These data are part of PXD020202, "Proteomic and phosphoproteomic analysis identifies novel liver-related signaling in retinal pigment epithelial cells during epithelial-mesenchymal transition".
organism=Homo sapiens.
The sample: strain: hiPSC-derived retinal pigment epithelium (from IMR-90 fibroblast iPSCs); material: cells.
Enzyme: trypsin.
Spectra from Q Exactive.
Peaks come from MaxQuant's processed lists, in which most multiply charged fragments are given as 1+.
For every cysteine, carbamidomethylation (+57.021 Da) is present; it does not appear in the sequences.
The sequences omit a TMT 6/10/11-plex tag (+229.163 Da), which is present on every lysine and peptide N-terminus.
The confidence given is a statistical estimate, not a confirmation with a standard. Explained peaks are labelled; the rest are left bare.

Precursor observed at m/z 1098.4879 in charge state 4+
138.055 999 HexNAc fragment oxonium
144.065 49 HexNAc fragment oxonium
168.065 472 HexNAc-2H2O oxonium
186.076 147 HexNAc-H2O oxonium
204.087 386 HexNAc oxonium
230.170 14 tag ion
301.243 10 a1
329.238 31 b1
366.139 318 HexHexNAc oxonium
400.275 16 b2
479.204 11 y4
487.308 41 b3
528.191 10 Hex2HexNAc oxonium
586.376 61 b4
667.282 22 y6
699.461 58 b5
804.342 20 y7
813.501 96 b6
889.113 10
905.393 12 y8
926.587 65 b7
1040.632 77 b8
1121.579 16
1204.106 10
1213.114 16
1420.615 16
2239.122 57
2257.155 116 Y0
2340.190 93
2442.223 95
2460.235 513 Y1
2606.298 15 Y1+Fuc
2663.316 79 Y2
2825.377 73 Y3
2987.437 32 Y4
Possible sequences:
1) VASVININPN(HexNAc5Hex6Fuc1)TTHSTGSCR (prob. 90%)
Modifications: an N-glycan of composition HexNAc5Hex6Fuc1 on N10; Calculated mass: 4389.9201 Da; Intensity explained: 92%; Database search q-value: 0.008; Protein's organism: Homo sapiens; Residues whose order the peaks leave open: P9-T11, S14-T15, G16-R19